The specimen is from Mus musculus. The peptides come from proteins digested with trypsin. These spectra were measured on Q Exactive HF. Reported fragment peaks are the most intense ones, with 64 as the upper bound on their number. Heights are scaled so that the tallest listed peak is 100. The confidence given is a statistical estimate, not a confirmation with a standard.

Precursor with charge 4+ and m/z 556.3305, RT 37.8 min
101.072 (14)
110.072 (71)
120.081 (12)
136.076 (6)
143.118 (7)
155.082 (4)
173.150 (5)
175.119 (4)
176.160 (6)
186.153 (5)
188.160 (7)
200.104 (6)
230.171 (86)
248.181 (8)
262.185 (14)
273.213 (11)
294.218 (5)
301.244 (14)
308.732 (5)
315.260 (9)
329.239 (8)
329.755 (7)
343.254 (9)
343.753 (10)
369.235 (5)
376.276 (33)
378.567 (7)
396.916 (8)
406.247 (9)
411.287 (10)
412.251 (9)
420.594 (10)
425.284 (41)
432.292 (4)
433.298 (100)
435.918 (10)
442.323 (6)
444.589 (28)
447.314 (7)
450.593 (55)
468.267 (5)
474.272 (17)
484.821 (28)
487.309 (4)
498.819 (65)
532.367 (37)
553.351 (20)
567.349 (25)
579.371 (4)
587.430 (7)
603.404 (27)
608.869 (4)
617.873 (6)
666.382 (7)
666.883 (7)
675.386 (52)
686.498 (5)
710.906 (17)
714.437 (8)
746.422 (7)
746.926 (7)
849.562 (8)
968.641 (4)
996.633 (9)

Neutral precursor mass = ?
2221.293 Da, found by subtracting 1.00728 from the m/z and multiplying the difference by 4.

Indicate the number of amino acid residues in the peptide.
Residues: 14.

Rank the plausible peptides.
{"(+229.16)-K(+229.16)VYFHTDAAQAVGK(+229.16)": "high"}

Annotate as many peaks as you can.
376.276 -> y(1)+, 433.298 -> y(2)+, 532.367 -> y(3)+, 603.404 -> y(4)+, 587.430 -> b(1)+, 294.218 -> b(1)++, 686.498 -> b(2)+, 343.753 -> b(2)++, 849.562 -> b(3)+, 425.284 -> b(3)++, 996.633 -> b(4)+, 498.819 -> b(4)++, 567.349 -> b(5)++, 378.567 -> b(5)+++, 617.873 -> b(6)++, 412.251 -> b(6)+++, 675.386 -> b(7)++, 450.593 -> b(7)+++, 710.906 -> b(8)++, 474.272 -> b(8)+++, 746.422 -> b(9)++, 714.437 -> y(5)-NH3+, 608.869 -> b(6)-H2O++, 666.382 -> b(7)-H2O++, 968.641 -> a(4)+, 200.104 -> int(AQ), 101.072 -> immonium Q, 110.072 -> immonium H, 120.081 -> immonium F, 136.076 -> immonium Y, 230.171 -> tag ion, 666.883 -> b(7)-H2O++ isotope, 746.926 -> b(9)++ isotope

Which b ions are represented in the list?
b1, b2, b3, b4, b5, b6, b7, b8 and b9.

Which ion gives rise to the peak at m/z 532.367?
The peak at m/z 532.367 belongs to y(3)+, i.e. the last 3 residues (VGK), charge 1+.

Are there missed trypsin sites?
1 skipped, after K1.